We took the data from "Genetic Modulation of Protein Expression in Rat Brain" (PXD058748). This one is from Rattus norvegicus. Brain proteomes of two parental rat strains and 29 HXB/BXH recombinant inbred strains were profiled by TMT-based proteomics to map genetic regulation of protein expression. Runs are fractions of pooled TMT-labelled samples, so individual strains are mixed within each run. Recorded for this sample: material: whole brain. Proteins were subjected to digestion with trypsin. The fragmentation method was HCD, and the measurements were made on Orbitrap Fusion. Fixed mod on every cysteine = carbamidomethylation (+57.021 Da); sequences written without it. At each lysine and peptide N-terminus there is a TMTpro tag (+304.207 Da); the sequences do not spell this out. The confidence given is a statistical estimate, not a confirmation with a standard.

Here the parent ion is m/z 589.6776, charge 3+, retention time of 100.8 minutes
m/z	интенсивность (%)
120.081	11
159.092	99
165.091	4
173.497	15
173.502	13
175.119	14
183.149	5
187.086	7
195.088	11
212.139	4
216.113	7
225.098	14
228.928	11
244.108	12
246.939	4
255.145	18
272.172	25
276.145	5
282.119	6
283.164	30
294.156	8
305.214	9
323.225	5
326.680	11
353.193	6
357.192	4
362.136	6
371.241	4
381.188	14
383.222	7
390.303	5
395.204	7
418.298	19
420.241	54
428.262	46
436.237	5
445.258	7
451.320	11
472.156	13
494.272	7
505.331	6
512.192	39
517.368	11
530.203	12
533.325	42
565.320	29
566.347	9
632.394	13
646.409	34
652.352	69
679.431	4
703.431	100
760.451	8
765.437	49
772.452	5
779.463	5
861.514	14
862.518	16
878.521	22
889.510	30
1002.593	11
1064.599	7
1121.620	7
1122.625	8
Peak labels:
703.43: b4
159.09: Imm-W
652.35: y6
420.24: b1
765.44: y7
428.26: y4
533.33: b2
646.41: b3
889.51: b5
283.16: y5++
565.32: y5
272.17: y2
878.52: y8
255.15: y2-NH3
861.51: a5
225.10: internal-SH
381.19: internal-SHGV
175.12: y1
244.11: internal-GW
326.68: y6++
1002.59: b6
195.09: internal-HG
305.21: tag ion
1122.63: y10 isotope
294.16: internal-HGV
395.20: internal-LSHG
216.11: internal-GW-CO
383.22: y7++
1064.60: y9
1121.62: y10
282.12: internal-SHG
505.33: a2
357.19: internal-LGW
371.24: y3
Best match: DLLGWLLSHGVPR (prob. 99%)
Modifications: only the fixed ones
Formula: C76[13C]7H132N20[15N]2O20
Precursor mass error: -3.1 ppm
Intensity explained: 74%
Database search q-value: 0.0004
Organism: Rattus norvegicus
Measured neutral mass: 1766.011 Da
Residues whose order the peaks leave open: none